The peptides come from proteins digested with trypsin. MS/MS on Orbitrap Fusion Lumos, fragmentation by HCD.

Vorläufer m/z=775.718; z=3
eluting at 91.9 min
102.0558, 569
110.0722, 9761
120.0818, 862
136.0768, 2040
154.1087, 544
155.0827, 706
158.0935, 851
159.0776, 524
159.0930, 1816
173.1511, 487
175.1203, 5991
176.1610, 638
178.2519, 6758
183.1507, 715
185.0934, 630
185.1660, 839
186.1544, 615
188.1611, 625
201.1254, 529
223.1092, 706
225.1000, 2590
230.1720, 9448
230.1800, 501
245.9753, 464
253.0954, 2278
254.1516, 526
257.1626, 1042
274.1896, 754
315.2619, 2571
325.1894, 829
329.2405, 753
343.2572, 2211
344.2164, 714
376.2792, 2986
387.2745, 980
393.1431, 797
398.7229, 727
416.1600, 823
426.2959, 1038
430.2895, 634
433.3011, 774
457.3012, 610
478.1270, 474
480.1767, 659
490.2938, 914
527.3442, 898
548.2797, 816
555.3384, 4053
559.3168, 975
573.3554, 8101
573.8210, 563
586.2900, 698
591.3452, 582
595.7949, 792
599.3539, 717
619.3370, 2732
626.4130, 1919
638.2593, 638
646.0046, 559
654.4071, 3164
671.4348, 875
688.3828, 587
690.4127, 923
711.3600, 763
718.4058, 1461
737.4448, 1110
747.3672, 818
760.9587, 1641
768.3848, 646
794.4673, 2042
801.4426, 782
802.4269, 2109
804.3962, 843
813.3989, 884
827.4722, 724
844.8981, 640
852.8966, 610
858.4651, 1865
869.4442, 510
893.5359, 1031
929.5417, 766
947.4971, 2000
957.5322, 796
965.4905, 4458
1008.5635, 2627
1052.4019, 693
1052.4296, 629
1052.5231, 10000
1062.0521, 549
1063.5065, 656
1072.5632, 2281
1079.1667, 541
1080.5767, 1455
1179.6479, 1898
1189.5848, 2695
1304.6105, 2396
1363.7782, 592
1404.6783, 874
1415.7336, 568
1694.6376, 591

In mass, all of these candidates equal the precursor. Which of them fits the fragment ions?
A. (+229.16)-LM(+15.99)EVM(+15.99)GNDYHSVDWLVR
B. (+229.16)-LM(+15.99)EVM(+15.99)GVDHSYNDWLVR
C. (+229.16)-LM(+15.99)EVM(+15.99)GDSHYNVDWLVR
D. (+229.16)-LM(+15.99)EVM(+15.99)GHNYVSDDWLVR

Answer: B

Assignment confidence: 0.99
Fragment annotation: y8 1052.5231; imm. H 110.0722; tag ion 230.1720; y4 573.3554; y1 175.1203; y7 965.4905; b3-CH4SO 555.3384; b4-CH4SO 654.4071; b3 619.3370; y9 1189.5848; int(HS) 225.1000; a1 315.2619; y10 1304.6105; b8-CH4SO 1072.5632; int(DH) 253.0954; b1 343.2572; y6 802.4269; imm. Y 136.0768; b6-CH4SO 858.4651; imm. W 159.0930; b4 718.4058; y2-NH3 257.1626; b2-CH4SO 426.2959; y3 387.2745; a4 690.4127; b2 490.2938; y1-NH3 158.0935; int(NDW) 416.1600; int(YND) 393.1431; b7-CH4SO 957.5322; b5-CH4SO 801.4426; y2 274.1896; y9-H2O++ 586.2900; int(SYND) 480.1767; y14-H2O++ 844.8981; y5 688.3828; a3 591.3452; imm. E 102.0558